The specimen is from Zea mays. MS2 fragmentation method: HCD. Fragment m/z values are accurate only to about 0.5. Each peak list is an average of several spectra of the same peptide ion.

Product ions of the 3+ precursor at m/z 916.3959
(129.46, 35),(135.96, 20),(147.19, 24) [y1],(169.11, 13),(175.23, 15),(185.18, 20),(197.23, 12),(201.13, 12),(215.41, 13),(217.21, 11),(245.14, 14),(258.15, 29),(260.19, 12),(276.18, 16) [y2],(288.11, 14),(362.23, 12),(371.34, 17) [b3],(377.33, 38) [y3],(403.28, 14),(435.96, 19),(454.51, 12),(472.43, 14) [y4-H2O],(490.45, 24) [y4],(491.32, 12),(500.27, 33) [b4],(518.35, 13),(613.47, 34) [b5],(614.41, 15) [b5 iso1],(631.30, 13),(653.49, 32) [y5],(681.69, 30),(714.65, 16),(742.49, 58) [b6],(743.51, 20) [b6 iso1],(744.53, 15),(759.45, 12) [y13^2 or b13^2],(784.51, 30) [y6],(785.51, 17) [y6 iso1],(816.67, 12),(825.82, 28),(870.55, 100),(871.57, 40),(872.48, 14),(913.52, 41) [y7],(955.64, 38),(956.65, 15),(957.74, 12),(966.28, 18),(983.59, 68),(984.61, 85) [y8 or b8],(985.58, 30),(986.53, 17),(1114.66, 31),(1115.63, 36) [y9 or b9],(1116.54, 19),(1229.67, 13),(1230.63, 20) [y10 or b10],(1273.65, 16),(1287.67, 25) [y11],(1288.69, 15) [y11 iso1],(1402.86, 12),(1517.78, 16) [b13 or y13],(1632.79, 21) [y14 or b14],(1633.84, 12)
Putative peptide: VRDEIEQ[+0.9840]LMDDDGDMAEMYLTEK (firm, 99%)
Mods: deamidation on Q7; Elemental formula: C113H179N27O46S3; Order taken from the database: V1-D3, Q7-D12, G13-A16